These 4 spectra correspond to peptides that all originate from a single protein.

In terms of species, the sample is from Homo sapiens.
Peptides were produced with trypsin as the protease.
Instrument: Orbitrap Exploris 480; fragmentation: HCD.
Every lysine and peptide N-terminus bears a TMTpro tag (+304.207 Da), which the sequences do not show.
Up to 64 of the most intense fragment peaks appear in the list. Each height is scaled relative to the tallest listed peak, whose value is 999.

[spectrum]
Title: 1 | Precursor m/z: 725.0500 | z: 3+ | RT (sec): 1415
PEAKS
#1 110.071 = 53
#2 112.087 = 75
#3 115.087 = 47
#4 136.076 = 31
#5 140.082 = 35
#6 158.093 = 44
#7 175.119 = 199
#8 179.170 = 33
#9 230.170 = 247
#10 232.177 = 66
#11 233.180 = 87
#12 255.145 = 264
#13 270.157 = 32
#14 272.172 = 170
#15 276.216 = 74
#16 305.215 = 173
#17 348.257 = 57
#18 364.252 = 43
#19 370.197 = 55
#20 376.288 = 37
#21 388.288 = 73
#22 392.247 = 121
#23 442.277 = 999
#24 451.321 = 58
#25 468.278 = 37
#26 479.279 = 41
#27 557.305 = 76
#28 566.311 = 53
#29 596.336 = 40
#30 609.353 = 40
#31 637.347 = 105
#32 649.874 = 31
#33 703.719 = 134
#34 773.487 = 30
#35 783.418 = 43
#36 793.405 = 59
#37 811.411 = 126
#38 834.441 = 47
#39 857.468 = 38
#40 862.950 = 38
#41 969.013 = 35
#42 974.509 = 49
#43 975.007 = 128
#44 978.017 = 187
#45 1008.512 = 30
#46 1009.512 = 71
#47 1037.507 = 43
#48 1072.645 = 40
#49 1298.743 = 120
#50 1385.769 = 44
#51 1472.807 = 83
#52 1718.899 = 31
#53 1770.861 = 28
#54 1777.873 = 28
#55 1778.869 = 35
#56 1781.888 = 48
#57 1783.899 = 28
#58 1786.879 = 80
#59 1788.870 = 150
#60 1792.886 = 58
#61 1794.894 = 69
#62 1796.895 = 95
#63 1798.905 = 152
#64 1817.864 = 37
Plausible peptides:
#1 SSSASSPEM(ox)KDGLPR 0.99
Peaks accounted for: Imm-R-NH3 = 112.087 | y1-NH3 = 158.093 | y1 = 175.119 | y2-NH3 = 255.145 | y2 = 272.172 | tag ion = 305.215 | a1 = 364.252 | b1 = 392.247 | y4 = 442.277 | b2 = 479.279 | y5 = 557.305 | b3 = 566.311 | a4 = 609.353 | b4 = 637.347 | prec-CH4SO^3+ = 703.719 | a6 = 783.418 | b6-H2O = 793.405 | b6 = 811.411 | a8 = 1009.512 | b8 = 1037.507 | y7-CH4SO = 1072.645 | y9-CH4SO = 1298.743 | y10-CH4SO = 1385.769 | y11-CH4SO = 1472.807 | y14 = 1781.888

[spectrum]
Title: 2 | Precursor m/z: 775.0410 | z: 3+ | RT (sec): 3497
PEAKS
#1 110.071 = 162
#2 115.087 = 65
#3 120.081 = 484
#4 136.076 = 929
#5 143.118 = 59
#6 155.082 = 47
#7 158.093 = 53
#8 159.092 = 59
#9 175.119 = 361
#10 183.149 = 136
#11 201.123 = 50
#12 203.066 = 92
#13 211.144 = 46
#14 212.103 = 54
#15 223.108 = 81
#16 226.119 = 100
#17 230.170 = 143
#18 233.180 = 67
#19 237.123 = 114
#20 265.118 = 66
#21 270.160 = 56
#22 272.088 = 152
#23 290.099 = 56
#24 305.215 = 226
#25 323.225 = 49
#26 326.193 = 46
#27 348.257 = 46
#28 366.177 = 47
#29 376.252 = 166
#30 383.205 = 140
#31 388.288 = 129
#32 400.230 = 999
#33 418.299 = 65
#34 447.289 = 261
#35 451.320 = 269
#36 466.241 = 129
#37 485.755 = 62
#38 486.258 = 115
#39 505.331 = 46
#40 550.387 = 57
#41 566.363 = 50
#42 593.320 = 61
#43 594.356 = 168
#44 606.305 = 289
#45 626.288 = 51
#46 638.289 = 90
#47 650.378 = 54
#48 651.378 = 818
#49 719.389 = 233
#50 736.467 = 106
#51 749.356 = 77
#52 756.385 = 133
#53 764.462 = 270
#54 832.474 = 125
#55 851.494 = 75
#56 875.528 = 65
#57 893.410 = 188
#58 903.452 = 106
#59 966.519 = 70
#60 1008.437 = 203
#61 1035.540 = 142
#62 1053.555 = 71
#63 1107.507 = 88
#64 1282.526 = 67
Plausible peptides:
#1 AAFGISDSYVDGSSFDPQR 0.99
Peaks accounted for: Imm-F = 120.081 | Imm-Y = 136.076 | y1-NH3 = 158.093 | y1 = 175.119 | internal IS = 201.123 | internal SD = 203.066 | internal PQ = 226.119 | internal SDS-H2O = 272.088 | internal SDS = 290.099 | tag ion = 305.215 | a1 = 348.257 | y6-H2O^2+ = 366.177 | b1 = 376.252 | y3-NH3 = 383.205 | y3 = 400.230 | b2 = 447.289 | a3 = 566.363 | b3 = 594.356 | b4 = 651.378 | a5 = 736.467 | y6 = 749.356 | b5 = 764.462 | b6 = 851.494 | y8 = 893.410 | b7 = 966.519 | y9 = 1008.437 | b8-H2O = 1035.540 | b8 = 1053.555 | y10 = 1107.507

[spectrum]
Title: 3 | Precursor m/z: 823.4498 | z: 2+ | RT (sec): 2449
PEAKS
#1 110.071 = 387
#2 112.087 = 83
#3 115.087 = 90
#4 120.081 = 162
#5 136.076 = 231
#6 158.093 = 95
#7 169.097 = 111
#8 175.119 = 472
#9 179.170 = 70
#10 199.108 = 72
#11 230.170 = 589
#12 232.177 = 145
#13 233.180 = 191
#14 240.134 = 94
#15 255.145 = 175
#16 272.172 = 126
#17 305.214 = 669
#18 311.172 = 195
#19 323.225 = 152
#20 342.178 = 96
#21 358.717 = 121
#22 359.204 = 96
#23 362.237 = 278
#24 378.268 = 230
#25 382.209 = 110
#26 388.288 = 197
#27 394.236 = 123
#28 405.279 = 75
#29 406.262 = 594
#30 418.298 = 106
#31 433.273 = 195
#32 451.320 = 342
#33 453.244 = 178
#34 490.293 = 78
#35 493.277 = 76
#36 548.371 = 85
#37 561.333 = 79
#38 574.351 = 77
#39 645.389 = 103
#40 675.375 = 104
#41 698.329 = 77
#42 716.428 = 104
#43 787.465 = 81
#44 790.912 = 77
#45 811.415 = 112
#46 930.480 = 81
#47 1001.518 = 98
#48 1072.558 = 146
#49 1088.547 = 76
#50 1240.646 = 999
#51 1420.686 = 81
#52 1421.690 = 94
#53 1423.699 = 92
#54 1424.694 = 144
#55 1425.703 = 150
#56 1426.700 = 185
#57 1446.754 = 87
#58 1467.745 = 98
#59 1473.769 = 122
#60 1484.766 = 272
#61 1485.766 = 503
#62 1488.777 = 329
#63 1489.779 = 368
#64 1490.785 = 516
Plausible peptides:
#1 TPAAAAAMNLASPR 0.99
Peaks accounted for: Imm-R-NH3 = 112.087 | y1-NH3 = 158.093 | y1 = 175.119 | internal PAA = 240.134 | y2-NH3 = 255.145 | y2 = 272.172 | tag ion = 305.214 | internal PAAA = 311.172 | y3-NH3 = 342.178 | y3 = 359.204 | a1 = 378.268 | internal PAAAA = 382.209 | b1 = 406.262 | internal PAAAAA = 453.244 | b3 = 574.351 | b4 = 645.389 | b5 = 716.428 | b6 = 787.465 | y9 = 930.480 | y10 = 1001.518 | y11 = 1072.558 | y13 = 1240.646

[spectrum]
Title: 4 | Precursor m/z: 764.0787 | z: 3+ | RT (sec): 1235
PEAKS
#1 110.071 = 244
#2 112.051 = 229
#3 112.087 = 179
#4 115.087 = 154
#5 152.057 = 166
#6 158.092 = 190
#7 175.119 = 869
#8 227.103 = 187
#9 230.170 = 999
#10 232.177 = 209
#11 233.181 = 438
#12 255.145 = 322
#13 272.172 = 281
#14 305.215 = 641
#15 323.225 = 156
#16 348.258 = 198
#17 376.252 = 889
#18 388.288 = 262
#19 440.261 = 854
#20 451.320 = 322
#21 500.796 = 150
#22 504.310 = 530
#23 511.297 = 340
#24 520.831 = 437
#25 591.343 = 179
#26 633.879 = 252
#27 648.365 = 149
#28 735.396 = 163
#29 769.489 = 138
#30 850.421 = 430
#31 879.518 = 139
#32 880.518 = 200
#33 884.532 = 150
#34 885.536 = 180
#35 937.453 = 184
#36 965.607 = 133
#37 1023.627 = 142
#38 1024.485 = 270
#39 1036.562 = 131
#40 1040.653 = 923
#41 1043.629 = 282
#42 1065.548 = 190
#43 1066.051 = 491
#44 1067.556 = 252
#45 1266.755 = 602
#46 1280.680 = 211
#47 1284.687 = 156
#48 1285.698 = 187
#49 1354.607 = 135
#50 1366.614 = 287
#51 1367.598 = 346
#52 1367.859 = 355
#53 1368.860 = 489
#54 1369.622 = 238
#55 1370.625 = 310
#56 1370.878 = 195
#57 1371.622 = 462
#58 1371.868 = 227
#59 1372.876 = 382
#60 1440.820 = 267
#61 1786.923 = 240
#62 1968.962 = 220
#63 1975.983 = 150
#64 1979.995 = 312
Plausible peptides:
#1 AQSGSDSSPEPKAPAPR 0.99
Peaks accounted for: Imm-R-NH3 = 112.087 | y1-NH3 = 158.092 | y1 = 175.119 | internal PE = 227.103 | y2-NH3 = 255.145 | y2 = 272.172 | tag ion = 305.215 | a1 = 348.258 | b1 = 376.252 | y4 = 440.261 | b2 = 504.310 | y5 = 511.297 | y7^2+ = 520.831 | b3 = 591.343 | y9^2+ = 633.879 | b4 = 648.365 | b5 = 735.396 | internal PKAPA = 769.489 | b6 = 850.421 | b7 = 937.453 | y7-NH3 = 1023.627 | b8 = 1024.485 | y7 = 1040.653 | y9 = 1266.755 | y11 = 1440.820 | y15 = 1786.923

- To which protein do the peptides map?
  Serine/arginine repetitive matrix protein 2 (SRRM2, Q9UQ35).